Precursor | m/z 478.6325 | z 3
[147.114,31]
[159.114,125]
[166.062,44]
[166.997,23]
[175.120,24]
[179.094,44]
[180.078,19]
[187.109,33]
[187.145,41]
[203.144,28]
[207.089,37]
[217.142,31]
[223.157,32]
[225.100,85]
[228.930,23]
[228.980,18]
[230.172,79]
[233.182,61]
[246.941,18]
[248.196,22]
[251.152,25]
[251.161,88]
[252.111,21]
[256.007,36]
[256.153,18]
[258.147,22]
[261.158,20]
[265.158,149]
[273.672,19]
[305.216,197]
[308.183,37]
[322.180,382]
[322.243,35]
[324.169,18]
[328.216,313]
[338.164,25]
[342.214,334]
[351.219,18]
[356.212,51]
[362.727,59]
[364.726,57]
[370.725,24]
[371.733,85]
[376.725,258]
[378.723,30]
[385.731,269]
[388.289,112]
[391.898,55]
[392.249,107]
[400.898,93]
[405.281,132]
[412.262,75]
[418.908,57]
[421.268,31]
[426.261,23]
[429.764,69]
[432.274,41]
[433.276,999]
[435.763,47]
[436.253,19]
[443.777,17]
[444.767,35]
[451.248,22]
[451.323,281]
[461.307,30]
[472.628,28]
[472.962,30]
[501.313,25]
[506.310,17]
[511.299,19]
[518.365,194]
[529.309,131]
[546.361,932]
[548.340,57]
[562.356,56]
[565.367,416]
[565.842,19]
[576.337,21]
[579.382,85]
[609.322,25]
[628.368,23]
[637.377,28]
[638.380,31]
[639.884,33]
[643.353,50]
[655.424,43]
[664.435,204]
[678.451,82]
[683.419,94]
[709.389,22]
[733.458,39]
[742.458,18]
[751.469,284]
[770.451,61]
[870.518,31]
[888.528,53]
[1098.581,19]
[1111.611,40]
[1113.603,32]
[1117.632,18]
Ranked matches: {"(+304.21)-QIHSVNK(+304.21)": "99%"}
PTMs: a TMTpro tag on the N-terminus and a TMTpro tag on K7
Theoretical neutral mass: 1432.8647 Da
Mass error: +7.6 ppm
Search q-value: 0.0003
Precursor neutral mass: 1432.876 Da
Residues the ladder does not order: none
Peaks accounted for:
451.32 y1
565.37 y2
664.44 y3
751.47 y4
251.16 y4+++
888.53 y5
444.77 y5++
501.31 y6++
433.28 b1
546.36 b2
683.42 b3
342.21 b3++
770.45 b4
385.73 b4++
548.34 y2-NH3
733.46 y4-H2O
870.52 y5-H2O
435.76 y5-H2O++
436.25 y5-NH3++
376.73 b4-H2O++
426.26 b5-H2O++
405.28 a1
518.37 a2
655.42 a3
742.46 a4
472.63 p-H2O+++
472.96 p-NH3+++
159.11 int(SV-CO)
187.11 int(SV)
207.09 int(HS-H2O)
223.16 int(IH-CO)
225.10 int(HS)
251.15 int(IH)
324.17 int(HSV)
305.22 cleaved tag

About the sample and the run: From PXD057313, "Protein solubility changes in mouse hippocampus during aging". The sample derives from Mus musculus. The sample: run type: fraction series; material: hippocampus; fraction: 1. Digestion: trypsin. Acquired on Orbitrap Exploris 480 with HCD.